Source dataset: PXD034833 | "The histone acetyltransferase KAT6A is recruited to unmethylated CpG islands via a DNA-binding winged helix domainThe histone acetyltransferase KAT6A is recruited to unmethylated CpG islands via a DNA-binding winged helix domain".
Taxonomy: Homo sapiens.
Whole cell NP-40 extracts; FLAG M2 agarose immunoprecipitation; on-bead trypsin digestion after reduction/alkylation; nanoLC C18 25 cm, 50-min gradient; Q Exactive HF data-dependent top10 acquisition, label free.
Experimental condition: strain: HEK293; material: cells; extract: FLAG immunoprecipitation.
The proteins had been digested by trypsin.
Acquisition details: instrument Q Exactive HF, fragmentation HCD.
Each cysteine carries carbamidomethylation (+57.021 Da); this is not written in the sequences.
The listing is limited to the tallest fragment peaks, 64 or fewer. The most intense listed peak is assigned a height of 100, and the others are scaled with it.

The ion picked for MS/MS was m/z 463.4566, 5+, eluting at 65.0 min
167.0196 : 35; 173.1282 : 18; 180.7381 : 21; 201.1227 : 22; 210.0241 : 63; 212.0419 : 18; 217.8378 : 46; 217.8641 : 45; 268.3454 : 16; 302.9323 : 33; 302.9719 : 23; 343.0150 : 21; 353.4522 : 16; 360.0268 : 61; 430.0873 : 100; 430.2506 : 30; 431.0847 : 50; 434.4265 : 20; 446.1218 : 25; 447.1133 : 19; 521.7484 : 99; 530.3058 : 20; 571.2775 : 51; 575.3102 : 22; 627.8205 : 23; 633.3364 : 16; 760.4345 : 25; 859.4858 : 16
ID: TRRDEPTGEVLSLVGKLEGTR (highly likely, 90%)
Modified residues: none; Elemental formula: C97H169N31O34; Share of listed intensity explained: 30%; Backbone bonds with an ion: 6 of 20; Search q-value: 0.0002; From protein: U5 small nuclear ribonucleoprotein 200 kDa helicase (SNRNP200, O75643); Organism: Homo sapiens; Order not shown by the fragments: T1-E9, S12-L13, G15-K16, L17-R21
Fragment assignments: 575.3102 (y5), 760.4345 (y7 +GK), 859.4858 (y8 +V), 430.2506 (y8^2), 530.3058 (y10^2 +SL), 521.7484 (b9^2), 571.2775 (b10^2 +V), 627.8205 (b11^2 +L)